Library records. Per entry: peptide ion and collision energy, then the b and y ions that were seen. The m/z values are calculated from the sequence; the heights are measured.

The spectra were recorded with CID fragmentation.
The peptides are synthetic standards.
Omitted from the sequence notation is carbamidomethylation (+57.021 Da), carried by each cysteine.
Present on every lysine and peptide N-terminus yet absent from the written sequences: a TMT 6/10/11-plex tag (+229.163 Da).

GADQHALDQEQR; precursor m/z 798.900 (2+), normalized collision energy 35
287.192	4	b1+
303.178	18	y2+
358.229	6	b2+
405.209	1	b6++
432.220	1	y3+
473.256	91	b3+
519.264	3	b8++
560.279	92	y4+
583.294	3	b9++
601.314	15	b4+
647.815	4	b10++
675.306	10	y5+
711.844	8	b11++
738.373	14	b5+
788.390	6	y6+
809.410	10	b6+
859.427	13	y7+
922.494	12	b7+
996.486	13	y8+
1037.521	100	b8+
1124.544	50	y9+
1165.580	5	b9+
1239.571	4	y10+
1294.623	23	b10+
1310.608	2	y11+
1422.681	9	b11+

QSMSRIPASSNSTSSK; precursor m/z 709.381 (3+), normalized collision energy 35
358.229	16	b1+
376.276	18	y1+
410.221	34	b5++
445.261	11	b2+
463.308	25	y2+
466.763	7	b6++
515.289	2	b7++
549.285	5	y9++
550.340	48	y3+
576.301	16	b3+
594.324	9	b9++
597.812	14	y10++
637.840	9	b10++
651.387	36	y4+
654.354	5	y11++
663.333	9	b4+
694.861	25	b11++
732.404	5	y12++
738.419	48	y5+
775.920	14	y13++
788.901	11	b13++
819.434	14	b5+
832.417	14	b14++
841.441	18	y14++
852.462	14	y6+
875.933	20	b15++
884.957	100	y15++
932.518	11	b6+
939.494	18	y7+
1026.526	11	y8+
1097.564	5	y9+
1100.608	5	b8+
1187.640	2	b9+
1194.616	23	y10+
1307.700	5	y11+

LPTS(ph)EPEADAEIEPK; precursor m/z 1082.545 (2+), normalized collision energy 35
343.254	23	b1+
376.276	23	y1+
473.328	100	y2+
541.355	5	b3+
602.371	17	y3+
615.824	2	y9++
664.351	1	y10++
708.353	4	b4+
715.455	22	y4+
728.872	4	y11++
812.371	5	y12++
837.396	13	b5+
844.498	16	y5+
862.895	35	y13++
911.421	11	y14++
915.535	70	y6+
934.448	13	b6+
1030.562	35	y7+
1063.491	11	b7+
1101.599	13	y8+
1134.528	7	b8+
1230.641	4	y9+
1249.555	34	b9+
1320.592	6	b10+
1327.694	61	y10+
1449.635	11	b11+
1456.737	22	y11+
1562.719	9	b12+
1623.735	2	y12+
1691.761	28	b13+
1724.783	18	y13+
1788.814	7	b14+
1821.836	19	y14+

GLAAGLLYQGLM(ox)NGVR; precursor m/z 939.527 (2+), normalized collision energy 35
400.276	33	b2+
471.313	67	b3+
542.350	67	b4+
599.371	67	b5+
712.456	100	b6+
825.540	100	b7+
988.603	67	b8+
1053.515	33	y9+
1116.661	67	b9+
1166.599	33	y10+
1336.704	33	y12+

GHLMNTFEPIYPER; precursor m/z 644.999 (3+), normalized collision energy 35
269.171	1	b3++
387.711	32	y6++
391.713	13	b5++
401.214	13	y3+
424.251	4	b2+
442.237	15	b6++
452.232	1	y7++
515.771	9	b7++
537.335	6	b3+
564.278	10	y4+
580.292	100	b8++
628.818	4	b9++
633.312	11	y10++
668.375	6	b4+
677.362	4	y5+
685.360	8	b10++
766.892	3	b11++
774.414	57	y6+
782.418	4	b5+
883.466	3	b6+
903.457	18	y7+
1030.534	3	b7+
1050.526	6	y8+
1159.577	8	b8+

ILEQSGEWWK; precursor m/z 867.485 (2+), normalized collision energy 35
343.254	54	b1+
376.276	63	y1+
456.338	48	b2+
562.355	75	y2+
585.381	94	b3+
696.361	2	y9++
713.440	53	b4+
748.434	100	y3+
800.472	38	b5+
857.493	9	b6+
877.477	10	y4+
934.498	51	y5+
986.536	90	b7+
1021.530	75	y6+
1149.589	56	y7+
1172.615	58	b8+
1278.632	58	y8+
1358.694	36	b9+
1391.716	91	y9+